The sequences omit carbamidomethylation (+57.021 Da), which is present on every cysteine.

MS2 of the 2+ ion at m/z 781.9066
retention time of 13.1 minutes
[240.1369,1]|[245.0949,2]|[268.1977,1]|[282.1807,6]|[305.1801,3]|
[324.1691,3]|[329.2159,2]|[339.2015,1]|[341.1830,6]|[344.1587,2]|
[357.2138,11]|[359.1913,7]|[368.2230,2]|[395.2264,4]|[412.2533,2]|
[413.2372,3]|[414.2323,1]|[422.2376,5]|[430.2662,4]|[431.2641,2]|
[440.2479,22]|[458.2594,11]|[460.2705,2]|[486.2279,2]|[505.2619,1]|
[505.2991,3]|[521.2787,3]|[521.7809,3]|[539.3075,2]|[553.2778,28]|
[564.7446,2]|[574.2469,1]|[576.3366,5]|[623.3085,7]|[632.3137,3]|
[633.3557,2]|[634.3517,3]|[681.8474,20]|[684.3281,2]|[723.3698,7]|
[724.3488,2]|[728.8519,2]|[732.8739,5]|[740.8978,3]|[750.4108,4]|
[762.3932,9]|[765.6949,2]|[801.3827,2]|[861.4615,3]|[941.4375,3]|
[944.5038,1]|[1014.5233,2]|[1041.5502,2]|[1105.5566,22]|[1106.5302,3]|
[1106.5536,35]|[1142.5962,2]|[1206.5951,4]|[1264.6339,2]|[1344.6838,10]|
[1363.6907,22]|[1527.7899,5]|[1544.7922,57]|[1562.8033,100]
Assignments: 305.1801 -> y(3) +SAK, 505.2991 -> y(5) +TV, 576.3366 -> y(6) +A, 633.3557 -> y(7) +G, 762.3932 -> y(8) +E, 861.4615 -> y(9) +V, 1105.5566 -> y(11) +PM[+15.9949], 553.2778 -> y(11)^2+, 1206.5951 -> y(12) +T, 632.3137 -> y(13)^2+ +G, 681.8474 -> y(14)^2+ +V, 357.2138 -> b(4), 458.2594 -> b(5) +T, 422.2376 -> y(9)-H2O^2+, 944.5038 -> y(10)-CH4SO, 1041.5502 -> y(11)-CH4SO, 521.2787 -> y(11)-CH4SO^2+, 1142.5962 -> y(12)-CH4SO, 623.3085 -> y(13)-H2O^2+, 1344.6838 -> y(14)-H2O, 723.3698 -> y(15)-H2O^2+, 282.1807 -> b(3)-H2O, 339.2015 -> b(4)-H2O, 440.2479 -> b(5)-H2O, 684.3281 -> b(7)-H2O, 329.2159 -> a(4), 430.2662 -> a(5), 1562.8033 -> p, 359.1913 -> int(TVGT), 521.7809 -> y(11)-CH4SO^2+ isotope
Match: VTVGTPM[+15.9949]VEGATVSAK
Reliability: 99%
Other candidates: nothing close
Mods: oxidation on M7
Formula: C66H115N17O24S
Theoretical neutral mass: 1561.8022 Da
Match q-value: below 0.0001
From protein: Large ribosomal subunit protein bL21 (rplU, B2UNV2)
Residues: 49-64
Measured neutral mass: 1561.799 Da
Order taken from the database: V1-T2, P6-M7, T12-V13, S14-K16

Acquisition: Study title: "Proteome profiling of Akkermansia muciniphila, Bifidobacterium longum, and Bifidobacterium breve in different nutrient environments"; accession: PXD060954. The sample is from Akkermansia muciniphila ATCC BAA-835. Cell pellets lysed in 8 M urea, reduced, FASP alkylation and trypsin digestion, C18 ZipTip desalting; nanoElute C18 (25 cm Aurora) separation on a timsTOF Pro in positive DDA-PASEF mode; spectral counting (NSAF) quantification. Sample details: strain: ATCC BAA-835; treatment: monoculture; medium: BHI base medium; material: cell pellet; time: 24 h. The protein sample was treated with trypsin for digestion. Acquisition instrument: timsTOF Pro.